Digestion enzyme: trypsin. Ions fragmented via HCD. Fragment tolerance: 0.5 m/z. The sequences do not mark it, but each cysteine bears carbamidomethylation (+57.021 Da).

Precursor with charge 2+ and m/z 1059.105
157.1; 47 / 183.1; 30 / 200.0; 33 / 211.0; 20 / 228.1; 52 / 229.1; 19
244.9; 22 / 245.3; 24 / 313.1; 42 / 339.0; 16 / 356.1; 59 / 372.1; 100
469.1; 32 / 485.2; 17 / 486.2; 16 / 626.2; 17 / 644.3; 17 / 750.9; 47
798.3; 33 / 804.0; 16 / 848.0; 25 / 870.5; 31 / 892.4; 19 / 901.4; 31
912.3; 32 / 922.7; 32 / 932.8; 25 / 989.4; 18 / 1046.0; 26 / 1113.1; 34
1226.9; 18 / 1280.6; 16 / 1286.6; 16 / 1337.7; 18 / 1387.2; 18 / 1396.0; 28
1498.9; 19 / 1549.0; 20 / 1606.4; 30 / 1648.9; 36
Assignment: [+43.0058]-IAQLPLTGSTSIIFFLPQK, probability 0.90
Modified residues: carbamylation on the N-terminus | Monoisotopic mass: 2116.1932 Da | Explained intensity: 39% | Cleavages seen: 9 of 18 | Measured neutral mass: 2116.195 Da | Order not fixed by the main ion series: P5-T7, S9-I12, I13-F15, P17-K19
Matched peaks:
157.1; 47 = b1 / 183.1; 30 = unassigned / 200.0; 33 = a2 / 211.0; 20 = unassigned / 228.1; 52 = b2 / 229.1; 19 = unassigned
244.9; 22 = unassigned / 245.3; 24 = unassigned / 313.1; 42 = unassigned / 339.0; 16 = b3-NH3 / 356.1; 59 = b3 / 372.1; 100 = y3
469.1; 32 = b4 / 485.2; 17 = y4 / 486.2; 16 = unassigned / 626.2; 17 = unassigned / 644.3; 17 = unassigned / 750.9; 47 = unassigned
798.3; 33 = unassigned / 804.0; 16 = unassigned / 848.0; 25 = unassigned / 870.5; 31 = unassigned / 892.4; 19 = y7 / 901.4; 31 = unassigned
912.3; 32 = unassigned / 922.7; 32 = unassigned / 932.8; 25 = unassigned / 989.4; 18 = unassigned / 1046.0; 26 = unassigned / 1113.1; 34 = unassigned
1226.9; 18 = unassigned / 1280.6; 16 = y11 / 1286.6; 16 = unassigned / 1337.7; 18 = y12 / 1387.2; 18 = unassigned / 1396.0; 28 = unassigned
1498.9; 19 = unassigned / 1549.0; 20 = unassigned / 1606.4; 30 = unassigned / 1648.9; 36 = y15